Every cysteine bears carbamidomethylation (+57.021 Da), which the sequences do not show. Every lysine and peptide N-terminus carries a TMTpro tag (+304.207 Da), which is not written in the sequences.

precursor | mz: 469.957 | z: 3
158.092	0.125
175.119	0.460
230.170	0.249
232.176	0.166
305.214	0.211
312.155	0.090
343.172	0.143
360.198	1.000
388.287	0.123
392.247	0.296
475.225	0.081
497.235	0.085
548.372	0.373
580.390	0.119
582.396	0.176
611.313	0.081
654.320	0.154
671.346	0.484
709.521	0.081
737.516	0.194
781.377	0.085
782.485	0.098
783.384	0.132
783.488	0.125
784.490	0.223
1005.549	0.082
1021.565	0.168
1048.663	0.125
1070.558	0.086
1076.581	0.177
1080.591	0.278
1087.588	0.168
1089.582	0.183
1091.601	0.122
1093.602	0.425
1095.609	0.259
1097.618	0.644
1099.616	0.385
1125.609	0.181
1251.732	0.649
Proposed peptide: KPVDNAR
Reliability: secure, 99%
Theoretical neutral mass: 1406.8491 Da
Intensity explained: 35%
Bonds covered: 4 of 6
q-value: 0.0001
Peaks accounted for:
175.119: y1
360.198: y3
475.225: y4
671.346: y6
737.516: b1
1048.663: b4
158.092: y1-NH3
343.172: y3-NH3
654.320: y6-NH3
709.521: a1
312.155: int PVD
497.235: int PVDNA
305.214: tag ion

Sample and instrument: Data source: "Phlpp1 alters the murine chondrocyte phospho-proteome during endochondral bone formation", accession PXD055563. organism=Mus musculus. Experimental condition: material: chondrocytes; extract: total protein (unenriched); fraction: 10. The digestion used trypsin. Note that the instrument was Orbitrap Fusion Lumos.